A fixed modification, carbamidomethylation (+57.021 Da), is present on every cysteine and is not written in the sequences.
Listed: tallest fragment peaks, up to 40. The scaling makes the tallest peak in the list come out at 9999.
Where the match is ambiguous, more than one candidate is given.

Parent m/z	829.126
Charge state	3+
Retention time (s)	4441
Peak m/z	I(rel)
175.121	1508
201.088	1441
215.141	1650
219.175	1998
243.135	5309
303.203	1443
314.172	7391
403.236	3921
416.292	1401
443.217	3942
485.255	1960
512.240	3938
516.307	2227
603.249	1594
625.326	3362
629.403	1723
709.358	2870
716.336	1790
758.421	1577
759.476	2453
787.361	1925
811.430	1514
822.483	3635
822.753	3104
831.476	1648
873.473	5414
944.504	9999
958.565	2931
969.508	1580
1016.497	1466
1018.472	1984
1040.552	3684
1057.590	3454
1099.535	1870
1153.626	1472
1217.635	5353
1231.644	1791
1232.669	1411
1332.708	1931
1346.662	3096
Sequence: PATEGPGVLFAITDSAQAMVLLGVK
How sure: fairly high, 90%
Mods: none
Molecular formula: C112H185N27O34S
Bond coverage: 8 of 24
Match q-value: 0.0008
From protein: Collagen alpha-1(XVIII) chain (COL18A1, P39060)
Species: Homo sapiens
Observed mass: 2484.356 Da
Residues whose order the peaks leave open: P1-V8, L9-F10, T13-A16, Q17-A18, M19-L21, G23-K25
Annotated peaks:
303.203,y3
416.292,y4
709.358,b8
759.476,y7
958.565,y9
969.508,b10
1040.552,b11
1153.626,b12
1332.708,y13

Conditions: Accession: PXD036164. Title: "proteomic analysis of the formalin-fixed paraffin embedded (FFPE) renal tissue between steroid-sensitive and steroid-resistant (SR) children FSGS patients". Origin (species): Homo sapiens. The sample: material: kidney biopsy, formalin-fixed paraffin-embedded; clinical group: focal segmental glomerulosclerosis (children). The peptides come from proteins digested with trypsin. Precursors were fragmented using HCD; instrument: Q Exactive HF.